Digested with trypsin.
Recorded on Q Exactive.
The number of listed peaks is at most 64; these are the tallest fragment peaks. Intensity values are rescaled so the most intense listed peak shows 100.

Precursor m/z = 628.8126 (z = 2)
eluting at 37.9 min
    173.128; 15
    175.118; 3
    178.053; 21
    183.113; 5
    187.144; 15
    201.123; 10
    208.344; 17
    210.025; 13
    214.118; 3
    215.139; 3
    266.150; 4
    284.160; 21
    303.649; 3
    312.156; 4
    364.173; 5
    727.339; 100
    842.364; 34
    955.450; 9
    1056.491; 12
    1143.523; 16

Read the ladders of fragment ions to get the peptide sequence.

With m/z 628.8126 and charge 2+, the precursor has a neutral mass of 1255.611 Da.

We read the y series from the C-terminus, starting from water plus a proton (19.018):
y1 175.118: +156.100 = R
y? 727.339: +552.221 = a gap that this step does not resolve
y? 842.364: +115.025 = D
y? 955.450: +113.086 = L/I
y? 1056.491: +101.041 = T
y? 1143.523: +87.032 = S
MH+ exceeds the last y ion by 113.09, corresponding to L/I

Result: LSTLD[552.221 Da]R, incomplete where a mass is shown. Leu and Ile weigh the same, so both are written L.

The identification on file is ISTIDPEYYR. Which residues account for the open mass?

- PEYY: calculated 552.222, observed 552.221
Its calculated mass is 1255.608 Da, and the precursor gives 1255.611.

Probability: 0.99
Fragment assignments: 173.13 [a_2], 175.12 [y_1], 183.11 [b_2-H2O], 187.14 [int TI-CO], 201.12 [b_2], 215.14 [int TI], 284.16 [b_3-H2O], 364.17 [y_5++], 727.34 [y_5], 842.36 [y_6], 955.45 [y_7], 1056.49 [y_8], 1143.52 [y_9]